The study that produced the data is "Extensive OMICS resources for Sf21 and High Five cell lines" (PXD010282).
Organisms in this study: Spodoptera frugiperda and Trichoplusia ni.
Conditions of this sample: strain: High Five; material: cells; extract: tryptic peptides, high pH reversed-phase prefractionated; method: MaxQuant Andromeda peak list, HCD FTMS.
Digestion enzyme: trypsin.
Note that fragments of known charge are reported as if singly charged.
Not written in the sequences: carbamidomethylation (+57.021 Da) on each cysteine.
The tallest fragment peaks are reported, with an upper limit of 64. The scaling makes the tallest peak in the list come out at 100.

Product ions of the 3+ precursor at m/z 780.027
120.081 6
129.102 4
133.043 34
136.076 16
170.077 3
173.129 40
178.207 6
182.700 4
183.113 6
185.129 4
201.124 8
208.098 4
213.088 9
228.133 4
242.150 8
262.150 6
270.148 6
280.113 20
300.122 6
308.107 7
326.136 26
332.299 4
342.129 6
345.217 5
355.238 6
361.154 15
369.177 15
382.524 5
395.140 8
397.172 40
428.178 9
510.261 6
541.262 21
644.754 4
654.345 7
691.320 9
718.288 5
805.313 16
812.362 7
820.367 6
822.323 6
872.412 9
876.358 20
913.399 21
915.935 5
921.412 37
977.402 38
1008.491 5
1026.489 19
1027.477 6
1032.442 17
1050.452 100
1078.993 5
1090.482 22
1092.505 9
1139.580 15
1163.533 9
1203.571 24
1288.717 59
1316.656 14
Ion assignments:
| m/z | ion |
|---|---|
| 718.288 | y6 |
| 805.313 | y7 +S |
| 876.358 | y8 +A |
| 977.402 | y9 +T |
| 1090.482 | y10 +L |
| 1203.571 | y11 +L |
| 1316.656 | y12 +L |
| 872.412 | y16++ |
| 915.935 | y17++ +S |
| 201.124 | b2 +SL |
| 361.154 | b3 +C |
| 129.102 | y1-H2O |
| 913.399 | y9-CH4SO |
| 1026.489 | y10-CH4SO |
| 1139.580 | y11-CH4SO |
| 183.113 | b2-H2O |
| 173.129 | a2 |
| 300.122 | internal SPD |
| 355.238 | internal QLL |
| 395.140 | internal CFS |
| 428.178 | internal PDSQ |
| 541.262 | internal PDSQL |
| 654.345 | internal PDSQLL |
| 120.081 | immonium F |
| 133.043 | immonium C(cam) |
Candidate peptides:
* SLCFSPDSQLLLTASDDGHM(ox)K, secure
Chemical formula: C98H156N26O36S2
Share of listed intensity explained: 44%
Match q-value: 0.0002